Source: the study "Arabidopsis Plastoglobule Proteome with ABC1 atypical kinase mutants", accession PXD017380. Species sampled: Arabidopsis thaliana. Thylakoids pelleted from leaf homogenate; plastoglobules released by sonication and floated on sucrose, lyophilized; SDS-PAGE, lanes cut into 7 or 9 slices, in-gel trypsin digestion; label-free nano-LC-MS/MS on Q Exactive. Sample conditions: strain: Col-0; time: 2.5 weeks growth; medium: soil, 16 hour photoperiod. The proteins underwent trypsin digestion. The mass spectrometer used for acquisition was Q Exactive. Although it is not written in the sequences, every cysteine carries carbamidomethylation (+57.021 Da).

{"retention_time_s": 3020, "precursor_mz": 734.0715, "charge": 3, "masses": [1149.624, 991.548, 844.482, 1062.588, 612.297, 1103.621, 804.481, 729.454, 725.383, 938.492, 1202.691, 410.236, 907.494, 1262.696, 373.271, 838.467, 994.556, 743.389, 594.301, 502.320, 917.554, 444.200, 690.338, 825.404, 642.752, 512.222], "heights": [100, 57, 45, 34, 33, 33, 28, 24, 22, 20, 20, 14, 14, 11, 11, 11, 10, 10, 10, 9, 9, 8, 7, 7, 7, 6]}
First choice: NVPALQSDLLSAFDNLELLK [highly likely, 90%]
Calculated mass: 2199.1787 Da | Precursor error: +6.3 ppm | Matched intensity: 61% | Measured neutral mass: 2199.193 Da | Order not shown by the fragments: N1-D8, N15-L16, E17-K20
Fragment ions:
y4+: 502.320
internal PALQSD: 612.297
y6+: 729.454
b8+: 825.404
y7+: 844.482
b9+: 938.492
y8+: 991.548
y9+: 1062.588
y10+: 1149.624
y11+: 1262.696